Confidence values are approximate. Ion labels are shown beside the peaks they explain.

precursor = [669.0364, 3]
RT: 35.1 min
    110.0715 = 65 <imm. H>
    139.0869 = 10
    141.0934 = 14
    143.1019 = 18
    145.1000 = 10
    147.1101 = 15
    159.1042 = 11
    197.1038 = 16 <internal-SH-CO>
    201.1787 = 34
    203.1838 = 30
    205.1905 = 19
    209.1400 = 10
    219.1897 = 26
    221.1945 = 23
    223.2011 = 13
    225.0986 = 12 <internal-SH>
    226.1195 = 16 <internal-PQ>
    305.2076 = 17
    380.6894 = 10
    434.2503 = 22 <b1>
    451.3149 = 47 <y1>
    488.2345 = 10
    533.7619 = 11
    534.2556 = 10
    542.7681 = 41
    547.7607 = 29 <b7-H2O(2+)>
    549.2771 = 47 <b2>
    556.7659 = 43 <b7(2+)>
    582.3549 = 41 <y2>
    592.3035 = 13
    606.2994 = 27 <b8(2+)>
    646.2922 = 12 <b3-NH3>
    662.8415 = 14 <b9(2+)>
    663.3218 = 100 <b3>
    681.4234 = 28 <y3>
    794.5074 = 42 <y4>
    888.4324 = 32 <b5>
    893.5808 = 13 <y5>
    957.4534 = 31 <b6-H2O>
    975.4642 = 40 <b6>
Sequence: (+304.21)-EDNPQSHVLVMK(+304.21)
Estimated probability: 99%
Mods: an iTRAQ 8-plex tag on the N-terminus and an iTRAQ 8-plex tag on K12 | Elemental formula: C73[13C]14H145N23[15N]2O26S | Explained intensity: 66% | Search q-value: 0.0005

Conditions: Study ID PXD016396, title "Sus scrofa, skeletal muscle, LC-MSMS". Organism of origin: Sus scrofa domesticus. Sample conditions: run type: fraction series; strain: Duroc x Landrace x Large White crossbred; material: longissimus dorsi skeletal muscle; multiplexed diets: control (1.31% lysine), lysine deficiency (0.83% lysine), lysine rescue, pooled reference; fraction: 10. The peptides result from digestion with trypsin. MS/MS on Orbitrap Fusion, fragmentation by HCD.